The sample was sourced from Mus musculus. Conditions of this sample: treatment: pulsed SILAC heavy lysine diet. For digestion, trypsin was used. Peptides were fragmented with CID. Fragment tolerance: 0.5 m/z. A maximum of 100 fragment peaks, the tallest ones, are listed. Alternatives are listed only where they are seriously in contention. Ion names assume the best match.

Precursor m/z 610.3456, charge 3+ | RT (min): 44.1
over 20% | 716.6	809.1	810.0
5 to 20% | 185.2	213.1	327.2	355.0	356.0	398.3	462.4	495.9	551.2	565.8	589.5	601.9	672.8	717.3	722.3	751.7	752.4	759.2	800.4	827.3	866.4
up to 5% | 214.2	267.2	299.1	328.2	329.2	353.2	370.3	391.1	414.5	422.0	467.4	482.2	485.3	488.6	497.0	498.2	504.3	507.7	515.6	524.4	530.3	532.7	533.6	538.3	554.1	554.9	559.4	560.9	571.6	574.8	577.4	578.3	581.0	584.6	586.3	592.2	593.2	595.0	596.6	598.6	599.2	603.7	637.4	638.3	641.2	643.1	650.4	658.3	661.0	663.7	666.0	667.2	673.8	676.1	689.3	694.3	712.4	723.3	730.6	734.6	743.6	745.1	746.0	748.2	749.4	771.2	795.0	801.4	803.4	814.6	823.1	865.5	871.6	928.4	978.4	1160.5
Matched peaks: 1160.5 (y10+) | 637.4 (y11++) | 672.8 (y12++) | 716.6 (y13++) | 751.7 (y14++) | 809.1 (y15++) | 213.1 (b2+) | 327.2 (b3+) | 398.3 (b4+) | 485.3 (b5+) | 185.2 (a2+)
Call: VLNASAIPEGQFIDSK(+6.02)K(+6.02)
How sure: confident, 99%
Modifications: a heavy SILAC label on K16 and a heavy SILAC label on K17
Chemical formula: C69[13C]12H133N21O26
Mass error: +0.9 ppm
Share of listed intensity explained: 36%
Cleavages seen: 6 of 16
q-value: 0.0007
Observed mass: 1828.015 Da
Order not shown by the fragments: V1-L2, P8-K17